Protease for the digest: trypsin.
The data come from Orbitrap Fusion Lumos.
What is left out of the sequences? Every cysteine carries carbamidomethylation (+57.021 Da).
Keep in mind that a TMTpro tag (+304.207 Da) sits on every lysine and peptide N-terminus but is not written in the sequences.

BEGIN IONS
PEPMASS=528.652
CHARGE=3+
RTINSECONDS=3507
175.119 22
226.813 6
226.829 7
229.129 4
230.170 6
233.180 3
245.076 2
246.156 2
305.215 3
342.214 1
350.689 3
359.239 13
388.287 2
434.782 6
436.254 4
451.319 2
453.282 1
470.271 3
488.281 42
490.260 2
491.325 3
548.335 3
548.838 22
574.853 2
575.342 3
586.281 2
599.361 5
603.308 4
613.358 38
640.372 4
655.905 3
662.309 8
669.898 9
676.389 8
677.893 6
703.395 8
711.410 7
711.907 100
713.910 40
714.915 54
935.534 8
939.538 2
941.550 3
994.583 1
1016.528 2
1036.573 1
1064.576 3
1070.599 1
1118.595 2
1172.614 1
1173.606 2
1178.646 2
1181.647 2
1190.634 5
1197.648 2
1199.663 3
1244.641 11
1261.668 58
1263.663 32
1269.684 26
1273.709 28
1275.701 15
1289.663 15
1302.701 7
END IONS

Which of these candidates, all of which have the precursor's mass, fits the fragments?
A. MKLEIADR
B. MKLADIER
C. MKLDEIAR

C: MKLDEIAR. The counts of b and y ions that match are 6 for A, 6 for B and 12 for C.

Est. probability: 99%
Fragment matches:
ion	m/z
y1	175.12
y2-NH3	229.13
y2	246.16
intact tag	305.22
y3-NH3	342.21
y3	359.24
b2 2+	434.78
b1	436.25
y4-H2O	470.27
y4	488.28
b3 2+	491.33
b4 2+	548.84
y7 2+	574.85
y5-NH3	586.28
y5	603.31
b5 2+	613.36
b6 2+	669.90